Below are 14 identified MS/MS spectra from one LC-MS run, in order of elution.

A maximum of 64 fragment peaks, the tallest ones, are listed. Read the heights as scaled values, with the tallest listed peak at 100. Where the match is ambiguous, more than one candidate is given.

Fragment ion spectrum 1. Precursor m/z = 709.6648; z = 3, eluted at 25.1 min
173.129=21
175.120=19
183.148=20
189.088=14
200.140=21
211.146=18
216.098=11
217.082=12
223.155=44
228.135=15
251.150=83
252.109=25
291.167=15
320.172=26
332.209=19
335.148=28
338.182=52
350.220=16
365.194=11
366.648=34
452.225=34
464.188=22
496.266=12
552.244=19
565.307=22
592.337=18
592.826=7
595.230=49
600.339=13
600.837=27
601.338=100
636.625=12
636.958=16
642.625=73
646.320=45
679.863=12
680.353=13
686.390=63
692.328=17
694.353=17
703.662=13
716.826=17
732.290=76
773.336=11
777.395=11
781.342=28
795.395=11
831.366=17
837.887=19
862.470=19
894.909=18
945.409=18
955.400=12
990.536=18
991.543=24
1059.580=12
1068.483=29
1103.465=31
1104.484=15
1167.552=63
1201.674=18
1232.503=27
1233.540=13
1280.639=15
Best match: SLHNIETVEGTNVHMEC(cam)R as its M+1 isotope - 0.99
Protein's organism: Psylliodes chrysocephalus
Peak annotations: 173.129 -> a2, 175.120 -> y1, 320.172 -> b3-H2O, 335.148 -> y2, 338.182 -> b3, 365.194 -> LHN internal, 366.648 -> y5²⁺, 452.225 -> b4, 464.188 -> y3, 552.244 -> y9²⁺, 565.307 -> b5, 595.230 -> y4, 642.625 -> y16³⁺, 694.353 -> b6, 703.662 -> prec-NH3³⁺, 716.826 -> y12²⁺, 732.290 -> y5, 777.395 -> b7-H2O, 781.342 -> y13²⁺, 795.395 -> b7, 831.366 -> y6, 837.887 -> y14²⁺, 894.909 -> y15²⁺, 945.409 -> y7, 1103.465 -> y9, 1232.503 -> y10

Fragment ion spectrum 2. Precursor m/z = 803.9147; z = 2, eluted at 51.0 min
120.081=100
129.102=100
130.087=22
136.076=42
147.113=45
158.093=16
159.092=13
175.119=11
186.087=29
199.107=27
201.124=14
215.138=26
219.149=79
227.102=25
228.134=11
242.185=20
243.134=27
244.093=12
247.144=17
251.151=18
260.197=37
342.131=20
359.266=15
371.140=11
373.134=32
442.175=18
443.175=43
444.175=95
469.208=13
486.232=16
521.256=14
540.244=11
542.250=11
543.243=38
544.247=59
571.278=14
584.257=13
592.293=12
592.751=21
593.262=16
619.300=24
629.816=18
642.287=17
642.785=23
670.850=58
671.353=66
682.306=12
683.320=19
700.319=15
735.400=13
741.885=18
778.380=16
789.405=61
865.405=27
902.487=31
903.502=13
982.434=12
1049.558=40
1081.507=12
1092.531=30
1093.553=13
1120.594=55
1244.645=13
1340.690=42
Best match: NASNVAFIGIGQMGAR as its M+1 isotope - 0.90
Protein's organism: Psylliodes chrysocephalus
Peak annotations: 120.081 -> imm. F, 158.093 -> a2, 175.119 -> y1, 186.087 -> b2, 228.134 -> GIG internal, 469.208 -> b5-NH3, 486.232 -> b5, 540.244 -> b6-NH3, 619.300 -> y6, 789.405 -> y8, 902.487 -> y9, 1049.558 -> y10, 1120.594 -> y11

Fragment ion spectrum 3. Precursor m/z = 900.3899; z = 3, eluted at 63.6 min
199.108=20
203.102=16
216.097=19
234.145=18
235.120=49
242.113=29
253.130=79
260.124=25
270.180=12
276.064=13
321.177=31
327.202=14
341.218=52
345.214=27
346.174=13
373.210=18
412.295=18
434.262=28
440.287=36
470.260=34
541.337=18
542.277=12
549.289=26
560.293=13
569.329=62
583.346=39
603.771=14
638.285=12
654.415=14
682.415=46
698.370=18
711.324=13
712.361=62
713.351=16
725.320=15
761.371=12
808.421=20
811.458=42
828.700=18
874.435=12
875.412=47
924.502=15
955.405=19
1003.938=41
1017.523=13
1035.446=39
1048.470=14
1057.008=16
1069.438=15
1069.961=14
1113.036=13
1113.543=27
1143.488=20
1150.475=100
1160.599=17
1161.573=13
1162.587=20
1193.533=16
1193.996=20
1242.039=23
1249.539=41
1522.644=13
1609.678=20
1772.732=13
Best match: AGSPTFMPHYSSWVDC(cam)YYDLSSK as its M+1 isotope - 0.99
Protein's organism: Psylliodes chrysocephalus
Peak annotations: 216.097 -> b3, 234.145 -> y2, 242.113 -> GSP internal, 321.177 -> y3, 346.174 -> PTF internal, 434.262 -> y4, 549.289 -> y5, 711.324 -> PTFMPH internal, 712.361 -> y6, 725.320 -> b13²⁺, 875.412 -> y7, 955.405 -> y15²⁺, 1003.938 -> y16²⁺, 1035.446 -> y8, 1069.438 -> y17²⁺, 1150.475 -> y9, 1193.533 -> y19²⁺, 1242.039 -> y20²⁺, 1249.539 -> y10, 1522.644 -> y12, 1609.678 -> y13, 1772.732 -> y14

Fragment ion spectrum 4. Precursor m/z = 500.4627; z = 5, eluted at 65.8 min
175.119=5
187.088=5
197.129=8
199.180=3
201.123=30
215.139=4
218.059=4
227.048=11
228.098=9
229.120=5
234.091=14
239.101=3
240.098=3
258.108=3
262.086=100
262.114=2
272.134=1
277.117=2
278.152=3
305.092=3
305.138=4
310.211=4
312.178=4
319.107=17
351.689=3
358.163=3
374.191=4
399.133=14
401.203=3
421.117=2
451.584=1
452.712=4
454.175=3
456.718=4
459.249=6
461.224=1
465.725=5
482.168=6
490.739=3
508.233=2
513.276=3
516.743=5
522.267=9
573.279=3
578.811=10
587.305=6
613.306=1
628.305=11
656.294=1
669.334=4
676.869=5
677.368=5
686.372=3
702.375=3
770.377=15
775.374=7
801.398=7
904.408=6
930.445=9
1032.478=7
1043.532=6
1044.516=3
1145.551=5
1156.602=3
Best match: LRNEDFEQLPVILEDVQFHR as its M+1 isotope - 0.99
Protein's organism: Psylliodes chrysocephalus
Peak annotations: 175.119 -> y1, 310.211 -> LPV internal, 312.178 -> y2, 358.163 -> LED internal, 401.203 -> y6²⁺, 451.584 -> y11³⁺, 452.712 -> b7²⁺, 456.718 -> y7-H2O²⁺, 459.249 -> y3, 465.725 -> y7²⁺, 508.233 -> b8-NH3²⁺, 513.276 -> b4, 516.743 -> b8²⁺, 522.267 -> y8²⁺, 573.279 -> b9²⁺, 578.811 -> y9²⁺, 587.305 -> y4, 613.306 -> b10-NH3²⁺, 628.305 -> b5, 669.334 -> y5-NH3, 676.869 -> y11²⁺, 677.368 -> y11²⁺ M+1, 686.372 -> y5, 775.374 -> b6, 801.398 -> y6, 904.408 -> b7, 930.445 -> y7, 1032.478 -> b8, 1043.532 -> y8, 1145.551 -> b9, 1156.602 -> y9

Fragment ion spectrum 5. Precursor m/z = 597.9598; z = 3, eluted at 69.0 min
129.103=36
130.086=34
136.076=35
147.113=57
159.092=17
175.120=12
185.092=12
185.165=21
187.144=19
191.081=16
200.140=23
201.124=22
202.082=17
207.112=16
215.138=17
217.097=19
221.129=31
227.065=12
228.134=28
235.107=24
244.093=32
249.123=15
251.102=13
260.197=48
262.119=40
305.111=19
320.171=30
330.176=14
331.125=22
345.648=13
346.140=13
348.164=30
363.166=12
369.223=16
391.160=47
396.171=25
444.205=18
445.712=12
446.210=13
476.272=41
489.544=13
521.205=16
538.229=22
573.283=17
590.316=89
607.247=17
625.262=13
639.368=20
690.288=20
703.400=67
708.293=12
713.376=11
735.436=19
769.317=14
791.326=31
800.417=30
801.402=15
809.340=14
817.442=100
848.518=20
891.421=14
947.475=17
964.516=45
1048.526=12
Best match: QDFFSTTFNLNSEIK as its M+1 isotope - 0.99
Protein's organism: Psylliodes chrysocephalus
Peak annotations: 129.103 -> y1-H2O, 130.086 -> y1-NH3, 147.113 -> y1, 200.140 -> NL-CO internal, 202.082 -> NS internal, 207.112 -> FS-CO internal, 217.097 -> FS-H2O internal, 221.129 -> TF-CO internal, 227.065 -> b2-NH3, 228.134 -> NL internal, 235.107 -> FS internal, 244.093 -> b2, 249.123 -> TF internal, 260.197 -> y2, 262.119 -> FN internal, 331.125 -> NSE internal, 363.166 -> a3, 391.160 -> b3, 476.272 -> y4, 521.205 -> b4-NH3, 538.229 -> b4, 573.283 -> y5-NH3, 590.316 -> y5, 607.247 -> b5-H2O, 625.262 -> b5, 703.400 -> y6, 708.293 -> b6-H2O, 800.417 -> y7-NH3, 809.340 -> b7-H2O, 817.442 -> y7, 947.475 -> y8-NH3, 964.516 -> y8, 1048.526 -> y9-NH3

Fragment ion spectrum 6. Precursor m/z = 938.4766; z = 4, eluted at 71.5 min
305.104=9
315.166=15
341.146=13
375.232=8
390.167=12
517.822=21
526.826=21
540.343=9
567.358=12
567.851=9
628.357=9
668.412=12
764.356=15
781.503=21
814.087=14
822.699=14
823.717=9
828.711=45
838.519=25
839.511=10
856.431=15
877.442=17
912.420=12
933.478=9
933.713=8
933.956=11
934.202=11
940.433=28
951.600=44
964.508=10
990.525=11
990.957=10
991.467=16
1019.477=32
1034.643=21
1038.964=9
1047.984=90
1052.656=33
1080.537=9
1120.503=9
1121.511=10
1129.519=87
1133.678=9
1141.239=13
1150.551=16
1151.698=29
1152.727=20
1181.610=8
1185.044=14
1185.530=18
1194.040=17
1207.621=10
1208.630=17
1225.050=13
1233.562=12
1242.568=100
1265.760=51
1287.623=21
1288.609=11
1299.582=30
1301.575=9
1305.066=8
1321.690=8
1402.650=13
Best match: KLGQLGALGITVNPEYGGTGGSYLDHC(cam)IIMEELSR as its M+2 isotope - 0.99
Protein's organism: Psylliodes chrysocephalus
Peak annotations: 315.166 -> TVN internal, 341.146 -> NPE internal, 375.232 -> y3, 390.167 -> PEY internal, 517.822 -> b11-H2O²⁺, 526.826 -> b11²⁺, 540.343 -> b5, 567.358 -> b12-H2O²⁺, 567.851 -> b12-NH3²⁺, 668.412 -> b7, 764.356 -> y6, 781.503 -> b8, 828.711 -> y22³⁺, 838.519 -> b9, 877.442 -> y7, 933.478 -> prec-H2O⁴⁺, 933.713 -> prec-NH3⁴⁺, 933.956 -> prec-NH3⁴⁺ M+1, 934.202 -> prec-NH3⁴⁺ M+2, 940.433 -> y16²⁺, 951.600 -> b10, 990.525 -> y8, 990.957 -> y17²⁺, 991.467 -> y17²⁺ M+1, 1019.477 -> y18²⁺, 1034.643 -> b11-H2O, 1038.964 -> y19-H2O²⁺, 1047.984 -> y19²⁺, 1052.656 -> b11, 1120.503 -> y20-H2O²⁺, 1129.519 -> y20²⁺, 1150.551 -> y9, 1151.698 -> b12, 1185.044 -> y21-H2O²⁺, 1185.530 -> y21-NH3²⁺, 1194.040 -> y21²⁺, 1233.562 -> y22-H2O²⁺, 1242.568 -> y22²⁺, 1265.760 -> b13, 1287.623 -> y10, 1299.582 -> y23²⁺, 1402.650 -> y11

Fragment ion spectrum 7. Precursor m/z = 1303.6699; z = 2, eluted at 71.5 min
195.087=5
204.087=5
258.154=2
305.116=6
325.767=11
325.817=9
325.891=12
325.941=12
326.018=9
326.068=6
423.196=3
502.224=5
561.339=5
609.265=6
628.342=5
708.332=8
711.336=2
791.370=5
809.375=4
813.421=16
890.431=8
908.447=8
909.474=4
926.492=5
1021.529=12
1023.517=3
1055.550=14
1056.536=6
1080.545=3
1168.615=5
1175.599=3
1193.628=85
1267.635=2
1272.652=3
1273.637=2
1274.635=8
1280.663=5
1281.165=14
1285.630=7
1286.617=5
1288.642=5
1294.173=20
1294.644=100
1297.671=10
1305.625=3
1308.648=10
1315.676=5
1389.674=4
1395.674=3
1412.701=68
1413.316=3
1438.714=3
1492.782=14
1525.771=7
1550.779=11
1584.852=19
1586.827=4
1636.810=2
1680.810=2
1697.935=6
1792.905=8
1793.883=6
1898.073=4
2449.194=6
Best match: RTQGQLEIEIEDLGAQLNAYTSR as its M+1 isotope - 0.99
Protein's organism: Psylliodes chrysocephalus
Peak annotations: 258.154 -> b2, 711.336 -> y6, 813.421 -> b7, 909.474 -> b8-NH3, 926.492 -> b8, 1023.517 -> y9, 1055.550 -> b9, 1080.545 -> y10, 1168.615 -> b10, 1175.599 -> y11-H2O, 1193.628 -> y11, 1280.663 -> b11-NH3, 1294.173 -> prec-H2O²⁺, 1294.644 -> prec-NH3²⁺, 1297.671 -> b11, 1308.648 -> y12, 1395.674 -> b12-NH3, 1412.701 -> b12, 1525.771 -> b13, 1550.779 -> y14, 1636.810 -> b15-NH3, 1792.905 -> y16, 2449.194 -> y22

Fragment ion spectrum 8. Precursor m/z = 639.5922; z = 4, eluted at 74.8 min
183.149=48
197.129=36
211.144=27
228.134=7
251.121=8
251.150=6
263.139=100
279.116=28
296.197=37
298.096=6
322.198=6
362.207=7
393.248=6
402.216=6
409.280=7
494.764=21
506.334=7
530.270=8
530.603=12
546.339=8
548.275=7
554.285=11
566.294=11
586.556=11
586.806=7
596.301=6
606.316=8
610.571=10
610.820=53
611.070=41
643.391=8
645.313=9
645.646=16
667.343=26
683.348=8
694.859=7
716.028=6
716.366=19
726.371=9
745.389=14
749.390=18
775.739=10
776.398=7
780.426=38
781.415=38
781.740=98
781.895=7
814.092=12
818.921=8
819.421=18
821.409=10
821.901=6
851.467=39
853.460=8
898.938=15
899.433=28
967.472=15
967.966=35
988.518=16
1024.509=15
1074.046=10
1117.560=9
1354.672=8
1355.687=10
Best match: LPPVVIHC(cam)FTGTLEHALTYLDR as its M+3 isotope - 0.99
Protein's organism: Psylliodes chrysocephalus
Peak annotations: 183.149 -> a2, 211.144 -> b2, 296.197 -> PVV internal, 393.248 -> PPVV internal, 409.280 -> PVVI internal, 494.764 -> y8²⁺, 506.334 -> b5, 546.339 -> PVVIH internal, 548.275 -> y4-H2O, 566.294 -> y4, 610.571 -> y21⁴⁺, 610.820 -> y21⁴⁺ M+1, 611.070 -> y21⁴⁺ M+2, 643.391 -> PPVVIH internal, 645.313 -> y16³⁺, 645.646 -> y16³⁺ M+1, 667.343 -> y5, 694.859 -> y12²⁺, 716.028 -> y18³⁺, 716.366 -> y18³⁺ M+1, 745.389 -> y13²⁺, 780.426 -> y6, 818.921 -> y14²⁺, 819.421 -> y14²⁺ M+1, 851.467 -> y7, 898.938 -> y15²⁺, 899.433 -> y15²⁺ M+1, 967.472 -> y16²⁺, 967.966 -> y16²⁺ M+1, 988.518 -> y8, 1117.560 -> y9

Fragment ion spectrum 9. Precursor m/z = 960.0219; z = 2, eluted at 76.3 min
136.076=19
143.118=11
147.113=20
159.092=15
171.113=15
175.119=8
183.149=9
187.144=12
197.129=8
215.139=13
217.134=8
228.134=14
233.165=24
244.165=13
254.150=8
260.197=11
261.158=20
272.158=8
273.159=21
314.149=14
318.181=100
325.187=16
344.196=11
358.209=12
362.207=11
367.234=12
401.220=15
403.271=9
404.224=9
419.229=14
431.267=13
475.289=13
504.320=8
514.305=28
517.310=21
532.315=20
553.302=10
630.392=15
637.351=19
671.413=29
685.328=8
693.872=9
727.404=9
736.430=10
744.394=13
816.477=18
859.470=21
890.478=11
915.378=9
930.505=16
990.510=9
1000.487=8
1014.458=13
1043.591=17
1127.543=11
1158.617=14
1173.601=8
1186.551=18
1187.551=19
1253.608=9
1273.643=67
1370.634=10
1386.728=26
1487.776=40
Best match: GLFITIN(deam)DIGHVYDVIK as its M+1 isotope - 0.90
Protein's organism: Psylliodes chrysocephalus
Peak annotations: 136.076 -> imm. Y, 143.118 -> a2, 147.113 -> y1, 171.113 -> b2, 187.144 -> IT-CO internal, 197.129 -> IT-H2O internal, 215.139 -> IT internal, 233.165 -> LF-CO internal, 260.197 -> y2, 261.158 -> LF internal, 318.181 -> b3, 344.196 -> FIT-H2O internal, 362.207 -> FIT internal, 403.271 -> a4, 431.267 -> b4, 475.289 -> LFIT internal, 504.320 -> a5, 514.305 -> b5-H2O, 532.315 -> b5, 637.351 -> y5, 693.872 -> y12²⁺, 736.430 -> y6, 744.394 -> y13²⁺, 930.505 -> y8, 1043.591 -> y9, 1158.617 -> y10, 1273.643 -> y11, 1386.728 -> y12, 1487.776 -> y13

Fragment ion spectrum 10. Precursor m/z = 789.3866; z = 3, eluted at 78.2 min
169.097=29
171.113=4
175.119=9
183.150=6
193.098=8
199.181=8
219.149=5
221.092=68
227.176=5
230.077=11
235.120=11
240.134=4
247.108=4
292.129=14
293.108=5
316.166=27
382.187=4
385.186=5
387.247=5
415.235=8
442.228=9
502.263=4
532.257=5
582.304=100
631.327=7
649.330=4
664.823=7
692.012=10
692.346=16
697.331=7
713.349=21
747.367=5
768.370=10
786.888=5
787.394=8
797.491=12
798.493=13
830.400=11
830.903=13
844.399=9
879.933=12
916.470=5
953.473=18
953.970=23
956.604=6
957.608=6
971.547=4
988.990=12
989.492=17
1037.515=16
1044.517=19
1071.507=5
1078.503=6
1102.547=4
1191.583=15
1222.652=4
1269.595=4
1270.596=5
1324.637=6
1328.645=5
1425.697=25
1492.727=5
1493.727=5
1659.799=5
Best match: YGAPAFVSFPHFYLADPFYR as its M+1 isotope - 0.99
Protein's organism: Psylliodes chrysocephalus
Peak annotations: 169.097 -> AP internal, 175.119 -> y1, 193.098 -> a2, 221.092 -> b2, 235.120 -> PH internal, 240.134 -> APA internal, 292.129 -> b3, 316.166 -> PAF internal, 382.187 -> FPH internal, 415.235 -> PAFV internal, 502.263 -> PAFVS internal, 582.304 -> y4, 664.823 -> y10²⁺, 692.012 -> y17³⁺, 692.346 -> y17³⁺ M+1, 697.331 -> y5, 713.349 -> y11²⁺, 768.370 -> y6, 786.888 -> y12²⁺, 787.394 -> y12²⁺ M+1, 830.400 -> y13²⁺, 830.903 -> y13²⁺ M+1, 879.933 -> y14²⁺, 953.473 -> y15²⁺, 953.970 -> y15²⁺ M+1, 988.990 -> y16²⁺, 989.492 -> y16²⁺ M+1, 1037.515 -> b10, 1044.517 -> y8, 1191.583 -> y9, 1328.645 -> y10, 1425.697 -> y11, 1659.799 -> y13

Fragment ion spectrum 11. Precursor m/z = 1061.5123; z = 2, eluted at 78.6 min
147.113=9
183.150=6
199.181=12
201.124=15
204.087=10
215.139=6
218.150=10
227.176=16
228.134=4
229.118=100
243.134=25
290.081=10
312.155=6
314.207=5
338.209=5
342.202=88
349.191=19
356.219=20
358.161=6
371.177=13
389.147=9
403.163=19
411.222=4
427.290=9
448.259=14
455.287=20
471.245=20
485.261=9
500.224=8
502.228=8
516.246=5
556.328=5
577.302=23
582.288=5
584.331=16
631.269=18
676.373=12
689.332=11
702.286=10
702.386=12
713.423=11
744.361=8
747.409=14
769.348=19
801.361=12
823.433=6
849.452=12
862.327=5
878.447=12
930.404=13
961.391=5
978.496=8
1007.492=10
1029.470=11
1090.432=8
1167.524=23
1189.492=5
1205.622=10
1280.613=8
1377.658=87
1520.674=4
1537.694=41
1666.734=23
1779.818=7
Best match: VEILEC(cam)PIC(cam)EMAVEVMAK as its M+1 isotope - 0.99
Protein's organism: Psylliodes chrysocephalus
Peak annotations: 147.113 -> y1, 199.181 -> IL-CO internal, 201.124 -> a2, 215.139 -> EI-CO internal, 218.150 -> y2, 227.176 -> IL internal, 229.118 -> b2, 243.134 -> EI internal, 290.081 -> EC(cam) internal, 314.207 -> a3, 338.209 -> EIL-H2O internal, 342.202 -> b3, 349.191 -> y3, 356.219 -> EIL internal, 371.177 -> C(cam)PI internal, 403.163 -> LEC(cam) internal, 427.290 -> a4, 448.259 -> y4, 455.287 -> b4, 485.261 -> EILE internal, 516.246 -> ILEC(cam) internal, 577.302 -> y5, 584.331 -> b5, 676.373 -> y6, 689.332 -> y12²⁺, 744.361 -> b6, 747.409 -> y7, 769.348 -> y13²⁺, 878.447 -> y8, 1007.492 -> y9, 1167.524 -> y10, 1280.613 -> y11, 1377.658 -> y12, 1520.674 -> y13-NH3, 1537.694 -> y13, 1666.734 -> y14, 1779.818 -> y15

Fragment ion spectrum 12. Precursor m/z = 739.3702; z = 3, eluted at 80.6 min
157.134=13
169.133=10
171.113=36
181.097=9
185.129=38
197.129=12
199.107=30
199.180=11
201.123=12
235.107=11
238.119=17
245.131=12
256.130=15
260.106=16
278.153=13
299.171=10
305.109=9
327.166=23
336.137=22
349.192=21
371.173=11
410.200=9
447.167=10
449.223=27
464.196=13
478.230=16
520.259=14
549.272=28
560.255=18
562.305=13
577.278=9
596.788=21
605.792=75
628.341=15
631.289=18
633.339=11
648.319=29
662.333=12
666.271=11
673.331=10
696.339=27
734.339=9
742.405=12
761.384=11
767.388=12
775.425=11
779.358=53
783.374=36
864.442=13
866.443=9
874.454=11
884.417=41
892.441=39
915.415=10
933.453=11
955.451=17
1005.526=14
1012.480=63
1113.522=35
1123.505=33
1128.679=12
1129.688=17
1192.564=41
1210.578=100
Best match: LAMQGFMILPTGATSFAEAMK as its M+1 isotope - 0.99
Protein's organism: Psylliodes chrysocephalus
Peak annotations: 157.134 -> a2, 171.113 -> PT-CO internal, 181.097 -> PT-H2O internal, 185.129 -> b2, 199.107 -> PT internal, 235.107 -> SF internal, 238.119 -> PTG-H2O internal, 245.131 -> MI internal, 256.130 -> PTG internal, 260.106 -> MQ internal, 278.153 -> y2, 327.166 -> PTGA internal, 336.137 -> GFM internal, 349.192 -> y3, 449.223 -> GFMI internal, 464.196 -> MQGF internal, 478.230 -> y4, 549.272 -> y5, 596.788 -> y12-H2O²⁺, 605.792 -> y12²⁺, 631.289 -> b6-NH3, 648.319 -> b6, 662.333 -> y13²⁺, 696.339 -> y6, 779.358 -> b7, 783.374 -> y7, 864.442 -> a8, 884.417 -> y8, 892.441 -> b8, 955.451 -> y9, 1005.526 -> b9, 1012.480 -> y10, 1113.522 -> y11, 1192.564 -> y12-H2O, 1210.578 -> y12

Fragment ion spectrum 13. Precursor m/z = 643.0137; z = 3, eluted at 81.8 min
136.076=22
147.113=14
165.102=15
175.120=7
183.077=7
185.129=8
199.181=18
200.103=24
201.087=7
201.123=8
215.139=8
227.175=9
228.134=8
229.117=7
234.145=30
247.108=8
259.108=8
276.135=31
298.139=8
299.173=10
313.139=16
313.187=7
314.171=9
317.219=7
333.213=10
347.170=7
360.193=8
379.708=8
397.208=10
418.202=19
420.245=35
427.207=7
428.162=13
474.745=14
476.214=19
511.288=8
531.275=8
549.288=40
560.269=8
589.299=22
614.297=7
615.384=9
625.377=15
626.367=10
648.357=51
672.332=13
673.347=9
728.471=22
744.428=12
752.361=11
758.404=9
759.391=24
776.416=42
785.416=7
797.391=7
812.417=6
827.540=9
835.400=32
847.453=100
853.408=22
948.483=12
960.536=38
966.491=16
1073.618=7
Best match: FQAEIYTLIAQVESVSK as its M+1 isotope - 0.99
Protein's organism: Psylliodes chrysocephalus
Peak annotations: 136.076 -> imm. Y, 147.113 -> y1, 183.077 -> AE-H2O internal, 185.129 -> IA internal, 199.181 -> LI-CO internal, 200.103 -> QA internal, 201.087 -> AE internal, 201.123 -> VE-CO internal, 215.139 -> TL internal, 227.175 -> LI internal, 228.134 -> QV internal, 229.117 -> VE internal, 234.145 -> y2, 259.108 -> b2-NH3, 276.135 -> b2, 299.173 -> AQV internal, 313.187 -> IAQ internal, 314.171 -> AEI internal, 333.213 -> y3, 347.170 -> b3, 379.708 -> y7-H2O²⁺, 420.245 -> y4, 476.214 -> b4, 531.275 -> y5-H2O, 549.288 -> y5, 589.299 -> b5, 648.357 -> y6, 752.361 -> b6, 758.404 -> y7-H2O, 759.391 -> y7-NH3, 776.416 -> y7, 835.400 -> b7-H2O, 847.453 -> y8, 853.408 -> b7, 948.483 -> b8-H2O, 960.536 -> y9, 966.491 -> b8, 1073.618 -> y10

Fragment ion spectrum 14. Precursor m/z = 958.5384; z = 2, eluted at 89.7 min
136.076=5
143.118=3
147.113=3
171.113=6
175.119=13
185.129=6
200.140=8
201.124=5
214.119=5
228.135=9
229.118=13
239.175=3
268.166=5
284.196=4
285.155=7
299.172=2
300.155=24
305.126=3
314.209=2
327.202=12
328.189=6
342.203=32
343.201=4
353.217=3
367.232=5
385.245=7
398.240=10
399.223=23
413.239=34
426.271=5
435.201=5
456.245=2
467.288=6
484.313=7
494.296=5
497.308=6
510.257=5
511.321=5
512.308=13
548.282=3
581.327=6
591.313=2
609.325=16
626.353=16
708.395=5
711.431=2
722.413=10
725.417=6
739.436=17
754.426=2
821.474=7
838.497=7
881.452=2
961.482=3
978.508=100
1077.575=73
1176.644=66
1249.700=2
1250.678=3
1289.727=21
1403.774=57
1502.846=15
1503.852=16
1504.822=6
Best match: LDLAVNLVVPFSVIMER as its M+1 isotope - 0.99
Protein's organism: Psylliodes chrysocephalus
Peak annotations: 143.118 -> AV-CO internal, 171.113 -> AV internal, 175.119 -> y1, 185.129 -> LA internal, 200.140 -> NL-CO internal, 201.124 -> a2, 214.119 -> VN internal, 228.135 -> NL internal, 229.118 -> b2, 284.196 -> LAV internal, 285.155 -> AVN internal, 300.155 -> DLA internal, 314.209 -> a3, 327.202 -> VNL internal, 342.203 -> b3, 385.245 -> a4, 398.240 -> LAVN internal, 399.223 -> DLAV internal, 413.239 -> b4, 426.271 -> VNLV internal, 435.201 -> y3, 484.313 -> a5, 494.296 -> b5-H2O, 512.308 -> b5, 548.282 -> y4, 609.325 -> b6-NH3, 626.353 -> b6, 722.413 -> b7-NH3, 739.436 -> b7, 821.474 -> b8-NH3, 838.497 -> b8, 881.452 -> y7, 961.482 -> y8-NH3, 978.508 -> y8, 1077.575 -> y9, 1176.644 -> y10, 1289.727 -> y11, 1403.774 -> y12, 1502.846 -> y13, 1503.852 -> y13 M+1

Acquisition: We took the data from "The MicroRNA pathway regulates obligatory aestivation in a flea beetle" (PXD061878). organism=Psylliodes chrysocephalus. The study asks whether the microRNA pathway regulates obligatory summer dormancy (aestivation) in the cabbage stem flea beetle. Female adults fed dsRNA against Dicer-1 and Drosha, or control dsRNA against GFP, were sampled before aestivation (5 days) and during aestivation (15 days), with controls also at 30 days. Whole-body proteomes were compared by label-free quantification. Experimental condition: material: whole body, adult females (pool of 4). Cleaved with trypsin. Instrument used: Q Exactive. Fragmentation used: HCD.